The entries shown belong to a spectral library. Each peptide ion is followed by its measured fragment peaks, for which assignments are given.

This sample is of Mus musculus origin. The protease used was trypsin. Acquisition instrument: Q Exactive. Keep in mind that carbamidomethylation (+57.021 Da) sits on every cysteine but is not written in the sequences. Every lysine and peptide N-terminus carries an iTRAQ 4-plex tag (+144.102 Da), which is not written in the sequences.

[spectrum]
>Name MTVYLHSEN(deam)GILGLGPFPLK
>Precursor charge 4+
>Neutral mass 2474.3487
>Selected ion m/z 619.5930
110.071 (rel. int. 0.146) = imm(H)
120.081 (rel. int. 0.245) = imm(F)
127.087 (rel. int. 0.101) = int(GP-CO)
136.076 (rel. int. 0.059) = imm(Y)
143.118 (rel. int. 0.049) = int(GI-CO)
145.108 (rel. int. 0.081) = whole tag
155.082 (rel. int. 0.126) = int(GP)
159.092 (rel. int. 0.084)
171.113 (rel. int. 0.049) = int(GI)
175.119 (rel. int. 0.084)
183.149 (rel. int. 0.058)
217.134 (rel. int. 0.266) = int(PF-CO)
245.128 (rel. int. 0.085) = int(PF)
251.179 (rel. int. 0.213) = y(3)^2
291.215 (rel. int. 0.509) = y(1)
305.139 (rel. int. 0.046)
348.236 (rel. int. 0.053)
404.299 (rel. int. 0.294) = y(2)
406.188 (rel. int. 0.074)
445.240 (rel. int. 0.097) = b(6)^2
461.230 (rel. int. 0.065)
476.267 (rel. int. 0.090) = b(3)
477.263 (rel. int. 0.049)
488.756 (rel. int. 0.075) = b(7)^2
499.248 (rel. int. 0.045)
499.348 (rel. int. 0.041)
500.351 (rel. int. 0.044)
501.352 (rel. int. 1.000) = y(3)
505.256 (rel. int. 0.176)
510.803 (rel. int. 0.072)
544.273 (rel. int. 0.079) = b(8)-H2O^2
553.277 (rel. int. 0.145) = b(8)^2
577.802 (rel. int. 0.048)
584.337 (rel. int. 0.043)
610.791 (rel. int. 0.118) = b(9)^2
614.437 (rel. int. 0.043)
625.304 (rel. int. 0.102)
630.297 (rel. int. 0.073) = b(10)-H2O^2
639.297 (rel. int. 0.520) = b(10)^2
648.420 (rel. int. 0.130) = y(4)
658.388 (rel. int. 0.045)
672.841 (rel. int. 0.119)
681.846 (rel. int. 0.204)
686.838 (rel. int. 0.053) = b(11)-H2O^2
695.844 (rel. int. 0.305) = b(11)^2
717.374 (rel. int. 0.076)
745.473 (rel. int. 0.086) = y(5)
752.415 (rel. int. 0.166) = b(5)
752.887 (rel. int. 0.045)
761.417 (rel. int. 0.048)
762.421 (rel. int. 0.073)
780.897 (rel. int. 0.179) = b(13)^2
787.432 (rel. int. 0.067)
802.495 (rel. int. 0.084) = y(6)
811.396 (rel. int. 0.061)
860.431 (rel. int. 0.062)
864.442 (rel. int. 0.055)
886.502 (rel. int. 0.098)
889.472 (rel. int. 0.067) = b(6)
931.522 (rel. int. 0.044)
932.524 (rel. int. 0.074)
1017.539 (rel. int. 0.108)
1154.597 (rel. int. 0.055)
1277.596 (rel. int. 0.041) = b(10)
Conf.: 0.98

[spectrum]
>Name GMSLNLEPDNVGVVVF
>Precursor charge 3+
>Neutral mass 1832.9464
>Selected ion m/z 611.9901
102.055 (rel. int. 0.047) = imm(E)
110.071 (rel. int. 0.091)
120.081 (rel. int. 0.240) = imm(F)
136.076 (rel. int. 0.646)
145.108 (rel. int. 0.094) = whole tag
158.092 (rel. int. 0.045)
159.092 (rel. int. 0.037)
166.086 (rel. int. 0.140) = y(1)
175.119 (rel. int. 0.087)
178.211 (rel. int. 0.056)
183.150 (rel. int. 0.028)
186.087 (rel. int. 0.051)
211.144 (rel. int. 0.033)
212.103 (rel. int. 0.030)
213.087 (rel. int. 0.036)
221.084 (rel. int. 0.081)
263.139 (rel. int. 0.033)
265.155 (rel. int. 0.057) = y(2)
278.113 (rel. int. 0.190)
281.051 (rel. int. 0.030)
285.010 (rel. int. 0.028)
291.215 (rel. int. 0.178)
292.178 (rel. int. 0.028)
299.062 (rel. int. 0.031)
327.130 (rel. int. 0.139)
331.666 (rel. int. 0.062)
349.151 (rel. int. 0.053)
355.069 (rel. int. 0.184)
357.067 (rel. int. 0.197)
395.193 (rel. int. 0.046)
398.202 (rel. int. 0.041)
402.193 (rel. int. 0.037) = b(3)-H2O
404.299 (rel. int. 0.055)
420.202 (rel. int. 0.062) = b(3)
426.198 (rel. int. 0.052)
450.248 (rel. int. 0.053)
466.195 (rel. int. 0.065)
483.221 (rel. int. 0.037)
497.275 (rel. int. 0.028)
499.337 (rel. int. 0.074)
505.294 (rel. int. 0.032) = a(4)
515.277 (rel. int. 0.041) = b(4)-H2O
533.287 (rel. int. 0.053) = b(4)
547.257 (rel. int. 0.037)
554.296 (rel. int. 0.030)
559.288 (rel. int. 0.035)
562.284 (rel. int. 0.037)
565.274 (rel. int. 1.000)
582.289 (rel. int. 0.049)
619.337 (rel. int. 0.029) = a(5)
630.323 (rel. int. 0.089)
647.331 (rel. int. 0.323) = b(5)
662.327 (rel. int. 0.297)
676.379 (rel. int. 0.037)
681.352 (rel. int. 0.035)
743.405 (rel. int. 0.043)
747.415 (rel. int. 0.099)
760.415 (rel. int. 0.111) = b(6)
775.411 (rel. int. 0.579)
889.458 (rel. int. 0.203) = b(7)
910.478 (rel. int. 0.033)
938.474 (rel. int. 0.081)
1052.514 (rel. int. 0.048)
1215.579 (rel. int. 0.029) = b(10)
Conf.: 0.99